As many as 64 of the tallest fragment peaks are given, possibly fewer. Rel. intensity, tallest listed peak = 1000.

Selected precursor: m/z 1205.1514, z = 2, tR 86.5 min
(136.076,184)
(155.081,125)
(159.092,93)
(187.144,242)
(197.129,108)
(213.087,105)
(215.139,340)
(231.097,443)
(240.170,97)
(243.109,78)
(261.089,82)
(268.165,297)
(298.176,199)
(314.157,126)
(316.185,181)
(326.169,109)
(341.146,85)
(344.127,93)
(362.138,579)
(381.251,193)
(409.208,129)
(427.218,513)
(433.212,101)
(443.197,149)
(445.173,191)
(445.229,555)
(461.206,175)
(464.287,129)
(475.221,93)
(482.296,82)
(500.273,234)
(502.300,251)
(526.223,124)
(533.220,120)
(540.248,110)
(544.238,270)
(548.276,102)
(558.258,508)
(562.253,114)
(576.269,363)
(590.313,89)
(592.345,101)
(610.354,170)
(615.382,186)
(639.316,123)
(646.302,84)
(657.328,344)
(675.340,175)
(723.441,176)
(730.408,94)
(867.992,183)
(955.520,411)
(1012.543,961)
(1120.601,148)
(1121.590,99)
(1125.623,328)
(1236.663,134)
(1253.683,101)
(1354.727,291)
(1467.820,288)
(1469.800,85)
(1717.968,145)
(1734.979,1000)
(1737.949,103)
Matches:
1. TITEMVPGILTQLGPQDINQLK 0.99
Modified residues: none | Calculated mass: 2408.2985 Da | Error: -4.3 ppm | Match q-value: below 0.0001 | Protein: Transcription factor BTF3 (bic, Q9U9Q7) | Species: Drosophila melanogaster | Observed mass: 2408.288 Da
What each peak is:
(136.076,184) (?)
(155.081,125) (int. PG)
(159.092,93) (?)
(187.144,242) (a2)
(197.129,108) (b2-18)
(213.087,105) (int. TE-18)
(215.139,340) (b2)
(231.097,443) (int. TE)
(240.170,97) (?)
(243.109,78) (int. NQ)
(261.089,82) (int. EM)
(268.165,297) (int. PGI)
(298.176,199) (b3-18)
(314.157,126) (?)
(316.185,181) (b3)
(326.169,109) (?)
(341.146,85) (int. PQD)
(344.127,93) (int. TEM-18)
(362.138,579) (int. TEM)
(381.251,193) (int. PGIL)
(409.208,129) (?)
(427.218,513) (b4-18)
(433.212,101) (?)
(443.197,149) (?)
(445.173,191) (?)
(445.229,555) (b4)
(461.206,175) (int. TEMV)
(464.287,129) (?)
(475.221,93) (int. ITEM)
(482.296,82) (int. PGILT)
(500.273,234) (?)
(502.300,251) (y4)
(526.223,124) (?)
(533.220,120) (?)
(540.248,110) (?)
(544.238,270) (?)
(548.276,102) (a5)
(558.258,508) (b5-18)
(562.253,114) (?)
(576.269,363) (b5)
(590.313,89) (?)
(592.345,101) (?)
(610.354,170) (int. PGILTQ)
(615.382,186) (y5)
(639.316,123) (?)
(646.302,84) (?)
(657.328,344) (b6-18)
(675.340,175) (b6)
(723.441,176) (?)
(730.408,94) (y6)
(867.992,183) (y16(2+))
(955.520,411) (y8)
(1012.543,961) (y9)
(1120.601,148) (?)
(1121.590,99) (?)
(1125.623,328) (y10)
(1236.663,134) (y11-17)
(1253.683,101) (y11)
(1354.727,291) (y12)
(1467.820,288) (y13)
(1469.800,85) (?)
(1717.968,145) (?)
(1734.979,1000) (y16)
(1737.949,103) (?)

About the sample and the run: Sample species: Drosophila melanogaster. Enzymatic digestion was performed using trypsin. Acquired on Q Exactive with HCD.